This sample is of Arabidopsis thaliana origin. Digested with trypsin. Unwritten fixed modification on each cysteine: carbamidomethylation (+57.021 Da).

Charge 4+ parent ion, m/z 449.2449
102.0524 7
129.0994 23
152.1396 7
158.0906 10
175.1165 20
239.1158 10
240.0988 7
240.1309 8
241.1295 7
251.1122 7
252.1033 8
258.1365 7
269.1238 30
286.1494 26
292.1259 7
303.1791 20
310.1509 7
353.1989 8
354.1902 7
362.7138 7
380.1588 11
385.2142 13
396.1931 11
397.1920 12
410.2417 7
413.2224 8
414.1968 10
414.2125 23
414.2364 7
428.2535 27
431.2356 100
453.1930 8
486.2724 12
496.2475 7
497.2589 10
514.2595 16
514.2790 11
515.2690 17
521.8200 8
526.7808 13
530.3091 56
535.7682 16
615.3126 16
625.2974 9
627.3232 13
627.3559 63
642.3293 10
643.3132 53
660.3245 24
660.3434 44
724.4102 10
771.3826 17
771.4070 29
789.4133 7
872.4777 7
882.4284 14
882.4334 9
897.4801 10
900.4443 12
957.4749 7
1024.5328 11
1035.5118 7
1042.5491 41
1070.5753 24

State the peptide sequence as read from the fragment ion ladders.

The neutral mass calculated from the precursor m/z 449.2449 and charge 4+ is 1792.950 Da.

y ladder, starting at 19.018 for water plus a proton, read from the C-terminus:
y1 175.1165: +156.0987 = R
y2 303.1791: +128.0626 = Q
y3 431.2356: +128.0565 = Q
y4 530.3091: +99.0735 = V
y5 627.3559: +97.0468 = P
y6 724.4102: +97.0543 = P
Final y -> MH+: 1069.55 = a gap, not read here

Series: b; read from: N-terminus; start: a proton (1.007):
b2 286.1494: +285.1421 = a gap that fits E + R, or V + W (order open)
b3 385.2142: +99.0648 = V
b4 514.2595: +129.0453 = E
b5 643.3132: +129.0537 = E
b6 771.4070: +128.0938 = K
b7 900.4443: +129.0373 = E
b8 957.4749: +57.0306 = G

Joining the ladders at b 957.4749 and y 724.4102: 113.08 = L/I

What the steps support is <285.1421>VEEKEGLPPVQQR; they leave the rest open. Mass does not tell L from I, so L stands for either.

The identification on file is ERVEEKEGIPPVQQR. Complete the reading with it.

285.1421: ER, 285.144 by calculation
Whole peptide: calculated 1792.943 Da, measured 1792.950.

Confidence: 0.99
Peak assignments: 158.0906 y1-17; 175.1165 y1; 269.1238 b2-17; 286.1494 b2; 303.1791 y2; 354.1902 y6-17^2+; 362.7138 y6^2+; 385.2142 b3; 413.2224 y3-18; 414.2125 y3-17; 428.2535 int(KEGI); 431.2356 y3; 496.2475 b4-18; 514.2595 b4; 526.7808 b9-18^2+; 530.3091 y4; 535.7682 b9^2+; 615.3126 a5; 625.2974 b5-18; 627.3559 y5; 643.3132 b5; 724.4102 y6; 771.4070 b6; 882.4334 b7-18; 897.4801 prec^2+; 900.4443 b7; 957.4749 b8